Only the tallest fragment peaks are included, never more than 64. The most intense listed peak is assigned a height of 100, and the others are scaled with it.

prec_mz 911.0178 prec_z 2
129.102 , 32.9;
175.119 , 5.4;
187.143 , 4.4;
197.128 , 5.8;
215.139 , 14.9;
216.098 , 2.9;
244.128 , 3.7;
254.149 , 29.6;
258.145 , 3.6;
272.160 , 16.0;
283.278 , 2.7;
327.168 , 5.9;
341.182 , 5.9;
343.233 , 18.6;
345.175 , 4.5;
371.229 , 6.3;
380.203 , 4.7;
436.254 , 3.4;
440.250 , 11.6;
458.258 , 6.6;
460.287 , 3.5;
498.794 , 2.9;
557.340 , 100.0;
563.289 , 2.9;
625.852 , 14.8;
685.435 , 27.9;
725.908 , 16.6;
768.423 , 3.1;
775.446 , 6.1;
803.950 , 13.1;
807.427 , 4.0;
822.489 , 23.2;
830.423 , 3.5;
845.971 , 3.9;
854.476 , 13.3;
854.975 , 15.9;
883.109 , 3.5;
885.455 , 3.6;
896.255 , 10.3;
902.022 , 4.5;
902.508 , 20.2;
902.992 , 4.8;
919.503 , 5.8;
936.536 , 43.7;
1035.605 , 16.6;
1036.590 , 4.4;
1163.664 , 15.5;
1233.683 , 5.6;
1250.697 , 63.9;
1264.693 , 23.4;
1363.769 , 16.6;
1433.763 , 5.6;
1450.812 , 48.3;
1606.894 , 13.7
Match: LTGVSISQVNHKPLRTA
ID confidence: 0.99
Elemental formula: C79H137N25O24; Precursor mass error: -3.2 ppm; Explained intensity: 86%; Source protein: Flotillin-1 (FLOT1, O75955); Precursor neutral mass: 1820.021 Da
Marked peaks: 187.143 is a2, 197.128 is b2-H2O, 215.139 is b2, 216.098 is internal SQ, 244.128 is internal GVS, 254.149 is b3-H2O, 258.145 is internal TGV, 272.160 is b3, 343.233 is a4, 345.175 is internal TGVS, 371.229 is b4, 380.203 is internal NHK, 440.250 is b5-H2O, 458.258 is b5, 460.287 is y4, 557.340 is y5, 625.852 is y11^2+, 685.435 is y6, 725.908 is y13^2+, 768.423 is b8-H2O, 775.446 is y14^2+, 803.950 is y15^2+, 822.489 is y7, 845.971 is y16-NH3^2+, 854.476 is y16^2+, 854.975 is y16^2+ M+1, 902.022 is precursor-H2O^2+, 902.508 is precursor-NH3^2+, 919.503 is y8-NH3, 936.536 is y8, 1035.605 is y9, 1163.664 is y10, 1250.697 is y11, 1264.693 is b12, 1363.769 is y12, 1450.812 is y13, 1606.894 is y15

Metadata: Species: Homo sapiens. Experimental condition: clinical group: rheumatoid arthritis; material: CD14+ monocytes; method: LC-MS/MS Q Exactive. How were the ions fragmented? By HCD.